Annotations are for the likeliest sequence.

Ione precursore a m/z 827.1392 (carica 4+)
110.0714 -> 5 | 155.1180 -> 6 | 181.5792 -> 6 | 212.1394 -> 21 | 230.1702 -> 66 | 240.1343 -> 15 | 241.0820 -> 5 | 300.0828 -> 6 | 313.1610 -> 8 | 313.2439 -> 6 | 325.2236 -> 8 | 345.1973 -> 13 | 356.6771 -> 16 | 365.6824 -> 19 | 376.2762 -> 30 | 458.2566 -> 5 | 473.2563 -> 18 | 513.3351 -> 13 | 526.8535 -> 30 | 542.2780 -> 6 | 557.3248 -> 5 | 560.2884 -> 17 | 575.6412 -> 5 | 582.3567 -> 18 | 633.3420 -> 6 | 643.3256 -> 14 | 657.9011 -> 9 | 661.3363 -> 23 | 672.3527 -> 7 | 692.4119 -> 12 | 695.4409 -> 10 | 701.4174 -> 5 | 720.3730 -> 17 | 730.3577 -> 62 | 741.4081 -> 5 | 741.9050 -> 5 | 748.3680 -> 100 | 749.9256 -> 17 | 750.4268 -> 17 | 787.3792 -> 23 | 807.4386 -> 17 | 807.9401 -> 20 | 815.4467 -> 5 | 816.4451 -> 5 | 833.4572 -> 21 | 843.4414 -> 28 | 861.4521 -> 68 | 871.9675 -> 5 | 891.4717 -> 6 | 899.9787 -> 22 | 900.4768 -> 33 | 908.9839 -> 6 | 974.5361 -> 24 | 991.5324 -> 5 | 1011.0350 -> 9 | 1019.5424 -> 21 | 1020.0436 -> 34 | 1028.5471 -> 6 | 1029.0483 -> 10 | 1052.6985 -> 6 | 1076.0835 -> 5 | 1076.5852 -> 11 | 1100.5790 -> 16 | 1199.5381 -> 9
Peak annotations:
- y1, 376.2762
- y2, 513.3351
- b1, 345.1973
- b2, 473.2563
- b3, 560.2884
- b4, 661.3363
- b5, 748.3680
- b6, 861.4521
- b7, 974.5361
- y3-H3PO4, 582.3567
- y4-H3PO4, 695.4409
- y5-H3PO4, 1052.6985
- y5-H3PO4++, 526.8535
- y7-H3PO4++, 657.9011
- b3-H2O, 542.2780
- b4-H2O, 643.3256
- b5-H2O, 730.3577
- b6-H2O, 843.4414
- b9-H3PO4, 1100.5790
- a4, 633.3420
- a5, 720.3730
- a6, 833.4572
- immonium H, 110.0714
- intact tag, 230.1702
Best hit: [TMT6plex]-DQSTSIIGS[Phospho]LGQDDS[Phospho]FDK[TMT6plex]IS[Phospho]HK[TMT6plex] (90%)
Modified residues: a TMT 6/10/11-plex tag on the N-terminus, phosphorylation on S9, phosphorylation on S15, a TMT 6/10/11-plex tag on K18, phosphorylation on S20 and a TMT 6/10/11-plex tag on K22 | Molecular formula: C124[13C]12H223N31[15N]3O54P3 | Theoretical neutral mass: 3304.5275 Da | Intensity explained: 58% | Bonds covered: 9 of 21 | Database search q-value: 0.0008 | Protein: Ubiquitin carboxyl-terminal hydrolase 1, putative (PF3D7_0104300, Q8I296) | Residues: 2913-2934 | Neutral mass: 3304.528 Da

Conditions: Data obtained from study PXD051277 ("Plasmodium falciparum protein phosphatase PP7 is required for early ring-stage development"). Sample: Plasmodium falciparum 3D7. Peptides were produced with trypsin as the protease. Spectra from Orbitrap Eclipse, fragmentation method HCD.